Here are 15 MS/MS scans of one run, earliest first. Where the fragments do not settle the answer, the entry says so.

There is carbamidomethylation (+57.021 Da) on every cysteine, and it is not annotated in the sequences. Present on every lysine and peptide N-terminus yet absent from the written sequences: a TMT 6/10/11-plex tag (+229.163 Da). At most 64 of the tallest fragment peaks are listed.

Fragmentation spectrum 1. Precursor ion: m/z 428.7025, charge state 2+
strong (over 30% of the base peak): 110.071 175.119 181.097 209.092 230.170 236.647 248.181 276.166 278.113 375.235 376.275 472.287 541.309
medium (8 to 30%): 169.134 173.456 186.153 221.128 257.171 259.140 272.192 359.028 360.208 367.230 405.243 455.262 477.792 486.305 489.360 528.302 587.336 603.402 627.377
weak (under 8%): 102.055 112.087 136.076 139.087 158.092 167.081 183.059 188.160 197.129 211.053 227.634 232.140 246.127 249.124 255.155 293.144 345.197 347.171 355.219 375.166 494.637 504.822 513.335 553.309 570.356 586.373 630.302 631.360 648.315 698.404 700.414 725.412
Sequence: no reliable match

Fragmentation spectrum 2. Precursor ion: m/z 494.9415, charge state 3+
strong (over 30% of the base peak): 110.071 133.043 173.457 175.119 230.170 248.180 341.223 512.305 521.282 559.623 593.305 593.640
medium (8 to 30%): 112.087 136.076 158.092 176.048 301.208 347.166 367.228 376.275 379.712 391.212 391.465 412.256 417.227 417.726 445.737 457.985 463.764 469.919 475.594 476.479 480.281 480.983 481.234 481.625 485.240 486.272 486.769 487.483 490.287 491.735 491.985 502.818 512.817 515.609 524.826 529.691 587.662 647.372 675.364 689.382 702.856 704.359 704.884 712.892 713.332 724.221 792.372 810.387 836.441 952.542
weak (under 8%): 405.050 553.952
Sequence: not identified

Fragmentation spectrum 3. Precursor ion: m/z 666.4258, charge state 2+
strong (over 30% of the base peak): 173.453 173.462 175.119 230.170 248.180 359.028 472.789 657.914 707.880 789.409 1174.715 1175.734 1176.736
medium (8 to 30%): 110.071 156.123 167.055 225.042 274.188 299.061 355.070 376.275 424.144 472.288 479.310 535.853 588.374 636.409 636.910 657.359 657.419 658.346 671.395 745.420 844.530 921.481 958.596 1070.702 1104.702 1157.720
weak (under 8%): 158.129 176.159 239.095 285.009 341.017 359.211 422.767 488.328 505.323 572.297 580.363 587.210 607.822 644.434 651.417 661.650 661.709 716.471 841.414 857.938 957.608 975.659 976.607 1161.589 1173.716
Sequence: KQEIISR
Probability: 0.55
Annotation: y1 (175.119); y6 (745.420); b3 (844.530); b4 (957.608); b4(2+) (479.310); b5 (1070.702); b5(2+) (535.853); b6 (1157.720); p-18(2+) (657.419); p-17(2+) (657.914); intact tag (230.170)

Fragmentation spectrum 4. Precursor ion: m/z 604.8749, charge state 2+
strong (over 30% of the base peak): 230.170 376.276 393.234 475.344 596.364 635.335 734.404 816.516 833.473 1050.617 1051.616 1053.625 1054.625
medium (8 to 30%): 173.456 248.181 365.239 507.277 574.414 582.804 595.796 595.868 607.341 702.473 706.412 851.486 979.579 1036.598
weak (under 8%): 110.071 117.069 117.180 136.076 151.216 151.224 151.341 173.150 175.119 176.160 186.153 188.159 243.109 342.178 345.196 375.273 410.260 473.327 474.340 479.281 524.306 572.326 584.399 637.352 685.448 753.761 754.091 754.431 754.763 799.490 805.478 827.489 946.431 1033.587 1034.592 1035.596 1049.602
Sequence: unidentified

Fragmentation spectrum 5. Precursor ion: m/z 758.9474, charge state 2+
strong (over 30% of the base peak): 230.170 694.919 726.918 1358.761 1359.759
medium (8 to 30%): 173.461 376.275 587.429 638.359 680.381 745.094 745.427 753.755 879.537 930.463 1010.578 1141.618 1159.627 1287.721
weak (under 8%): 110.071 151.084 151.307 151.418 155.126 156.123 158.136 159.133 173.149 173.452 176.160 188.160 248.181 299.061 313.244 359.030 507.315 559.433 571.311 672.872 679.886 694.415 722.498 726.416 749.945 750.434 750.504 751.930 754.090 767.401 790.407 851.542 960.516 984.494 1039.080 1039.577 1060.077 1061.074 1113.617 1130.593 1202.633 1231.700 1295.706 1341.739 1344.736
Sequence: unknown

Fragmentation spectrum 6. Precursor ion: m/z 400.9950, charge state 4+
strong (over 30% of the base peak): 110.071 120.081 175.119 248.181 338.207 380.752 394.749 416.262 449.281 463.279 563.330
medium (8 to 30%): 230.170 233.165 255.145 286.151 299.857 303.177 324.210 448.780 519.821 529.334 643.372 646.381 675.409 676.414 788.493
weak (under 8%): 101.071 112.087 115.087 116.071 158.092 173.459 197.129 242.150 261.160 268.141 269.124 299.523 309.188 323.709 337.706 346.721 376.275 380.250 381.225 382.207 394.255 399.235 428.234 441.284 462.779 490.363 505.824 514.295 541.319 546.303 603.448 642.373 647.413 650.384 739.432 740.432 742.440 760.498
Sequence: not identified

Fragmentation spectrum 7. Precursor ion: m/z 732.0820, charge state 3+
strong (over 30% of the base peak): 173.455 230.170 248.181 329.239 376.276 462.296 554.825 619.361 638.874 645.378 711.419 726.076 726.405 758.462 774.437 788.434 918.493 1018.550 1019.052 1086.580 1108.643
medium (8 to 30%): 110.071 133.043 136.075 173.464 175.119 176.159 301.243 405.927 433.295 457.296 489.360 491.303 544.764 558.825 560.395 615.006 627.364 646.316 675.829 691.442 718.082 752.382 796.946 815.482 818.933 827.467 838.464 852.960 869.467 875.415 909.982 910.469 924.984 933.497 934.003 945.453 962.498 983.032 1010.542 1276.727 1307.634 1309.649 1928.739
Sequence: unknown

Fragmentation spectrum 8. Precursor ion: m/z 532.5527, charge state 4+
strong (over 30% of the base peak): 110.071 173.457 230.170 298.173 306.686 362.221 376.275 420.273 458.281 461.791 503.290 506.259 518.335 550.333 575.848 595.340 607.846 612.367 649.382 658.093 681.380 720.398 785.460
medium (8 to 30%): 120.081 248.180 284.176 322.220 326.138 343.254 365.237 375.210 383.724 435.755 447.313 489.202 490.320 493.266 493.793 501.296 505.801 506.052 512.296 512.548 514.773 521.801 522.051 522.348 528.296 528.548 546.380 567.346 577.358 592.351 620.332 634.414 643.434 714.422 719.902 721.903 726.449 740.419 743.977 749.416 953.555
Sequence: unknown

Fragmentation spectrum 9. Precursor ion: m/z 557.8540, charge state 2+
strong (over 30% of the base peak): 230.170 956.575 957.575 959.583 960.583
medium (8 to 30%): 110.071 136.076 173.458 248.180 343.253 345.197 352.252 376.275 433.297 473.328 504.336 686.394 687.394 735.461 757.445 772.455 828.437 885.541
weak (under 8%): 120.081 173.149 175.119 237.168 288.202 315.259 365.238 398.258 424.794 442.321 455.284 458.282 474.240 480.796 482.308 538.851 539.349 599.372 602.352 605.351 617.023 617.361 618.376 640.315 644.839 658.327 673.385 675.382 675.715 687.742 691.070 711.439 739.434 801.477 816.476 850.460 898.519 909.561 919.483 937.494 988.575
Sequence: no peptide assigned

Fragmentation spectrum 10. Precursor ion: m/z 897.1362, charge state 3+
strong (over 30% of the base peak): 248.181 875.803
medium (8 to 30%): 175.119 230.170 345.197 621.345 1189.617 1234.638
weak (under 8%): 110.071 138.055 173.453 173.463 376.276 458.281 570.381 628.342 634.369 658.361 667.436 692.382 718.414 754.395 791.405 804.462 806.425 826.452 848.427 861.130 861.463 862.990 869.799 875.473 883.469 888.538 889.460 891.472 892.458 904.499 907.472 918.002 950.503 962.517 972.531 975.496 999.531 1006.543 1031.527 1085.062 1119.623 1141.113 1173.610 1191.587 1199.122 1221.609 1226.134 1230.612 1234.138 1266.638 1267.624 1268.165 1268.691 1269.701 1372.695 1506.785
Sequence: no confident match

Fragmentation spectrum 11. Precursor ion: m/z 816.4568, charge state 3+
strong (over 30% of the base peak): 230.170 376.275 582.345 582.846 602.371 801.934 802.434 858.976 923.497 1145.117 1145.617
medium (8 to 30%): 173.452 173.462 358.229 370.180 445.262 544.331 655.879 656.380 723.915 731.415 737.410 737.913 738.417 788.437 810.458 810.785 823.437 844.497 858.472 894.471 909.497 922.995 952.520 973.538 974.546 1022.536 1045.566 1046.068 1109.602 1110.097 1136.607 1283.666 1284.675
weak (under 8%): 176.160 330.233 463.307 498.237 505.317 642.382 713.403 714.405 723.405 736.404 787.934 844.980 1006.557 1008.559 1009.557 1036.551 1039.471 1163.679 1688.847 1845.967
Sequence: QSVFKDFYELEPEK isolated at M+1
Probability: 0.90
Calculated mass: 2445.3400 Da; Residues the ladder does not order: F4-D6
Annotation: y1 (376.275); y2 (505.317); y3 (602.371); y4 (731.415); y5 (844.497); y6 (973.538); y7 (1136.607); y8 (1283.666); b1 (358.229); b2 (445.262); b3 (544.331); b6 (1163.679); b6(2+) (582.345); b7(2+) (655.879); b8(2+) (737.410); b9(2+) (801.934); b10(2+) (858.472); b11(2+) (922.995); y4-18 (713.403); y13-17(2+) (1036.551); a1 (330.233); intact tag (230.170); b6(2+) 13C (582.846); b7(2+) 13C (656.380); y4-18 13C (714.405); b8(2+) 13C (737.913); b8(2+) 13C2 (738.417); b9(2+) 13C (802.434); b10(2+) 13C (858.976); b11(2+) 13C (923.497); y6 13C (974.546); y8 13C (1284.675)

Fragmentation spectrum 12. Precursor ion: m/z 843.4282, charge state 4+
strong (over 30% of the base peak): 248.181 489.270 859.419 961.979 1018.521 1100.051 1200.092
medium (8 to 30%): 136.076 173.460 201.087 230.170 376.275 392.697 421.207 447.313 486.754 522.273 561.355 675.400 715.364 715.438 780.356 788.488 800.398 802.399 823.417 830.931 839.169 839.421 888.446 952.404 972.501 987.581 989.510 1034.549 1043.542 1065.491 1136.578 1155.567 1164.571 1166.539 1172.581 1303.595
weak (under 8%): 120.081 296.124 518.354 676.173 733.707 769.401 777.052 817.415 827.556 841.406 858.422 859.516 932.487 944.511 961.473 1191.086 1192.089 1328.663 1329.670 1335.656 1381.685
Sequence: no peptide assigned

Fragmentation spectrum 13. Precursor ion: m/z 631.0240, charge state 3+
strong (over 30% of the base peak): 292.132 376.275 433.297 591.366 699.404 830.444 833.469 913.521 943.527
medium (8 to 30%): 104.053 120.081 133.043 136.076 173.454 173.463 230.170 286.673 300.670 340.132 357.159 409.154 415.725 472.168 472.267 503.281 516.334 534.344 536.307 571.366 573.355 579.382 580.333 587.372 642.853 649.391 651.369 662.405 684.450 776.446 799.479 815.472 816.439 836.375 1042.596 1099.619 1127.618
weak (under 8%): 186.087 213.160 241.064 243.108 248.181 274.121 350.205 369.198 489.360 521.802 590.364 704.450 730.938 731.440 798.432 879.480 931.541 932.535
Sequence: ILDIDNVDLAM(ox)GK
Probability: 0.98
Calculated mass: 1890.0538 Da; Residues the ladder does not order: I1-D3
Annotation: y1 (376.275); y2 (433.297); y3 (580.333); y4 (651.369); y6 (879.480); b3 (571.366); b4 (684.450); b5 (799.479); b6 (913.521); b8 (1127.618); y3-64 (516.334); y4-64 (587.372); a8 (1099.619); immonium M (104.053); intact tag (230.170)
Likely also present: SWPVM(ox)LVGNAGTGK, 3+, precursor 631.02. Ions: b2 (503.281); y3 (534.344); y4 (591.366); y5 (662.405); b4 (699.404); y6 (776.446); y7 (833.469); y8 (932.535)

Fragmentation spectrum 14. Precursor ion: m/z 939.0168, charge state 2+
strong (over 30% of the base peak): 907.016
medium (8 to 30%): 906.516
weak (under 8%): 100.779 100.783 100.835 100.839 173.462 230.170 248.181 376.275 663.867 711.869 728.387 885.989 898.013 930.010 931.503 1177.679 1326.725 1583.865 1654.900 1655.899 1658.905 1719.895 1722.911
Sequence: unassigned

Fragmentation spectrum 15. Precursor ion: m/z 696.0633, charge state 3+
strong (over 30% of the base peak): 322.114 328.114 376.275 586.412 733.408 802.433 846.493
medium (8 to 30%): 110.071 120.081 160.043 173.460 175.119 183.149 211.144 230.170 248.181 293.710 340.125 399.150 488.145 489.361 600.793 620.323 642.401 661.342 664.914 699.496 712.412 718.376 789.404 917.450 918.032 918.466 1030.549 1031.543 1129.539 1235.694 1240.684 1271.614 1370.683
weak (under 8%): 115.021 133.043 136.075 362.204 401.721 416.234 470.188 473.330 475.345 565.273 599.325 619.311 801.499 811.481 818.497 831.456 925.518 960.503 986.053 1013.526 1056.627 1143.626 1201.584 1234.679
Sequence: no confident match

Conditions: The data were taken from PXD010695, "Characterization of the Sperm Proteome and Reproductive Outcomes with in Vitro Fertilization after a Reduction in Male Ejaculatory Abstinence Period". Organism(s): Homo sapiens. Recorded for this sample: material: sperm from semen; clinical group: normal. Enzyme: trypsin. Run on Orbitrap Fusion, fragmented with HCD.